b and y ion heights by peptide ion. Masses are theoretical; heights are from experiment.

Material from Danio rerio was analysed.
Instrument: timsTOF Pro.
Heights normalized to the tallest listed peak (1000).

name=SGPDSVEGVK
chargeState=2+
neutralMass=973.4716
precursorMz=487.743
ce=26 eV
MZ|Rel. Int.|assignment
303.20|1000|y3
357.14|556|b4
432.25|583|y4
531.31|500|y5
618.35|528|y6
729.30|292|b8
733.37|361|y7
830.43|125|y8
887.45|569|y9
END

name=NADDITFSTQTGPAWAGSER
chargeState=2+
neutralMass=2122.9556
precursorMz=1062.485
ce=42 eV
MZ|Rel. Int.|assignment
304.16|506|y2
391.19|469|y3
416.14|111|b4
448.22|1000|y4
519.25|259|y5
529.23|827|b5
630.27|556|b6
705.33|210|y6
776.37|543|y7
777.34|111|b7
864.37|333|b8
873.42|173|y8
930.44|481|y9
965.42|271|b9
1031.49|235|y10
1093.48|136|b10
1159.55|136|y11
1194.53|111|b11
1251.55|123|b12
1260.60|235|y12
1347.63|123|y13
1348.60|111|b13
END

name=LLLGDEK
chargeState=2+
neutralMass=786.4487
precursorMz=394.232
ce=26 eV
MZ|Rel. Int.|assignment
227.18|268|b2
276.16|699|y2
391.18|190|y3
448.20|333|y4
561.29|1000|y5
674.37|85|y6
END

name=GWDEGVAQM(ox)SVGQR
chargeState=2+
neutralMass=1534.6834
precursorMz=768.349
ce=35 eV
MZ|Rel. Int.|assignment
244.11|384|b2
303.18|475|y2
359.14|525|b3
360.20|1000|y3
459.27|556|y4
488.18|283|b4
545.20|606|b5
546.30|556|y5
644.27|576|b6
693.33|424|y6
715.30|606|b7
821.39|444|y7
843.36|212|b8
892.43|121|y8
990.40|121|b9
991.50|91|y9
1048.52|414|y10
1176.50|91|b11
1177.56|414|y11
1292.59|91|y12
END

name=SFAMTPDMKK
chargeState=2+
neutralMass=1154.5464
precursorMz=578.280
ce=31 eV
MZ|Rel. Int.|assignment
235.11|163|b2
306.14|535|b3
406.25|279|y3
618.33|116|y5
719.38|1000|y6
850.42|209|y7
921.45|640|y8
END

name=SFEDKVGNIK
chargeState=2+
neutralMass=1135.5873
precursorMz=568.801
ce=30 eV
MZ|Rel. Int.|assignment
235.11|646|b2
260.20|171|y2
364.15|342|b3
374.24|299|y3
431.26|665|y4
479.18|250|b4
530.33|768|y5
607.27|281|b5
658.42|463|y6
706.34|524|b6
763.36|159|b7
773.45|348|y7
877.41|299|b8
902.49|1000|y8
990.49|213|b9
1049.56|140|y9
END

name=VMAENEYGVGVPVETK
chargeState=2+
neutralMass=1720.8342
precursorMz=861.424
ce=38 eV
MZ|Rel. Int.|assignment
231.12|500|b2
248.16|894|y2
302.15|818|b3
377.20|894|y3
431.20|136|b4
545.24|909|b5
573.32|1000|y5
672.39|591|y6
674.28|303|b6
729.41|318|y7
828.48|636|y8
885.50|515|y9
1048.57|318|y10
1291.65|151|y12
1345.65|136|b13
END

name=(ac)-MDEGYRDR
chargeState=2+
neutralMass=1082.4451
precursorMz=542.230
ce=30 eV
MZ|Rel. Int.|assignment
289.09|620|b2
290.15|1000|y2
418.13|465|b3
446.25|296|y3
475.15|197|b4
609.31|423|y4
638.21|676|b5
666.33|352|y5
794.31|155|b6
795.37|831|y6
909.34|451|b7
910.40|296|y7
END